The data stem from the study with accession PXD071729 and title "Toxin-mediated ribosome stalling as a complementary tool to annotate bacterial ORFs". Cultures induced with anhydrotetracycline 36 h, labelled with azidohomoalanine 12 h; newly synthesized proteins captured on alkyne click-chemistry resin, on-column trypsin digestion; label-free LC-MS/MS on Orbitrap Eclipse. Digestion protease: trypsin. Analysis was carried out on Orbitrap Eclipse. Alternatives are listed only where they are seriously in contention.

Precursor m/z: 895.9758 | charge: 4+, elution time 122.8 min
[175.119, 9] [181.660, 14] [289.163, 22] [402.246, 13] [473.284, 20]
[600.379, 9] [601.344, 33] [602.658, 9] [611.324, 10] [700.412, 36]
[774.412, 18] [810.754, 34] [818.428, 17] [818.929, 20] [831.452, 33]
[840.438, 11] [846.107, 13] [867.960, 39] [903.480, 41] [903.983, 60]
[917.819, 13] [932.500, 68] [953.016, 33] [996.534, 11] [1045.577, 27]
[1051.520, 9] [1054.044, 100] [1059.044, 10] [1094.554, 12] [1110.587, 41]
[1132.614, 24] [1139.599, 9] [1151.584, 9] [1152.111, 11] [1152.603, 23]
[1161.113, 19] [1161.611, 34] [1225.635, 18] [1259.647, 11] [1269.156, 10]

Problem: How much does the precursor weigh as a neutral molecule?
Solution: 3579.874 Da, the result of (m/z minus 1.00728) times 4.

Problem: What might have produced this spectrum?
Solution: TQIADRPARPDETLAVAVSDITQSLTMVQAINR
ID confidence: 0.99

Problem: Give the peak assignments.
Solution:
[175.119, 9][y1] [181.660, 14][?] [289.163, 22][y2] [402.246, 13][y3] [473.284, 20][y4]
[600.379, 9][?] [601.344, 33][y5] [602.658, 9][b17+++] [611.324, 10][b11++] [700.412, 36][y6]
[774.412, 18][b22+++] [810.754, 34][?] [818.428, 17][b15++] [818.929, 20][b15++ M+1] [831.452, 33][y7]
[840.438, 11][?] [846.107, 13][b24+++] [867.960, 39][b16++] [903.480, 41][b17++] [903.983, 60][b17++ M+1]
[917.819, 13][?] [932.500, 68][y8] [953.016, 33][b18++] [996.534, 11][b19++] [1045.577, 27][y9]
[1051.520, 9][?] [1054.044, 100][b20++] [1059.044, 10][?] [1094.554, 12][?] [1110.587, 41][b21++]
[1132.614, 24][y10] [1139.599, 9][?] [1151.584, 9][?] [1152.111, 11][b22-H2O++] [1152.603, 23][b22-NH3++]
[1161.113, 19][b22++] [1161.611, 34][b22++ M+1] [1225.635, 18][?] [1259.647, 11][b24-H2O++] [1269.156, 10][?]

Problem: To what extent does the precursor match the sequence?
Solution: Calculation gives m/z 895.9742, hence an error of +1.7 ppm.

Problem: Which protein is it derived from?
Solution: 3-methyl-2-oxobutanoate dehydrogenase subunit beta (bkdB, P9WIS1), residues 2 to 34.

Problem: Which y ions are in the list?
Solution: y1, y2, y3, y4, y5, y6, y7, y8, y9 and y10.

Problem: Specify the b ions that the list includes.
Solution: b11, b15, b16, b17, b18, b19, b20, b21, b22 and b24.